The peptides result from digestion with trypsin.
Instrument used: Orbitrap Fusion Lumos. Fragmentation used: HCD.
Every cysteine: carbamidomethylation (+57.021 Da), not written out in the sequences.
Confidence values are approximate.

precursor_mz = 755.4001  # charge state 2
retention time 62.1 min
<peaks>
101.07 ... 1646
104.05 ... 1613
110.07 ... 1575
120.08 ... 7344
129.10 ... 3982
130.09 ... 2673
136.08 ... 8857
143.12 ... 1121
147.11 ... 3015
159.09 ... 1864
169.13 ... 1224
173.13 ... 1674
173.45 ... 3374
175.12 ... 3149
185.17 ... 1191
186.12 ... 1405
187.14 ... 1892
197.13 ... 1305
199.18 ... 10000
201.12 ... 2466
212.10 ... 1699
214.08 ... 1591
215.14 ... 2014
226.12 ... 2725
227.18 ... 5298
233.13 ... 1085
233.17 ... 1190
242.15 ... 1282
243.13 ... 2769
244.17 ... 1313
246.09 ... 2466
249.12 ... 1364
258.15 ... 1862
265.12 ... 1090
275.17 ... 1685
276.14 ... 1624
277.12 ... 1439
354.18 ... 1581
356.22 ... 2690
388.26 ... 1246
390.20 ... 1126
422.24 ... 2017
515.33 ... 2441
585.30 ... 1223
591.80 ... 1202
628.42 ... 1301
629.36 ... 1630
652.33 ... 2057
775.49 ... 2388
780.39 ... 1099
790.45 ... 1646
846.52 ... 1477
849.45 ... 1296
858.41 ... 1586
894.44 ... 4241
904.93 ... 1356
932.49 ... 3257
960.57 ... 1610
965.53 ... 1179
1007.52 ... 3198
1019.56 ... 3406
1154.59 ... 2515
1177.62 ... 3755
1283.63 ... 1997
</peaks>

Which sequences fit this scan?
ILEFLNQTEFQK
Certainty: 0.99

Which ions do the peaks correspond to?
101.07 → Imm-Q
120.08 → Imm-F
129.10 → y1-H2O+
130.09 → y1-NH3+
147.11 → y1+
199.18 → a2+
227.18 → b2+
258.15 → y2-NH3+
275.17 → y2+
356.22 → b3+
390.20 → internal LEF
422.24 → y3+
652.33 → y5+
780.39 → y6+
894.44 → y7+
1007.52 → y8+
1154.59 → y9+
1283.63 → y10+

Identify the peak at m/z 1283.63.
m/z 1283.63 is labelled y10+, which refers to the last 10 residues (EFLNQTEFQK), charge 1+.

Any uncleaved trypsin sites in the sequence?
None present.

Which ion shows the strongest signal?
The ion a2+ gives the peak at m/z 199.18; it corresponds to the first 2 residues (IL), charge 1+, minus CO.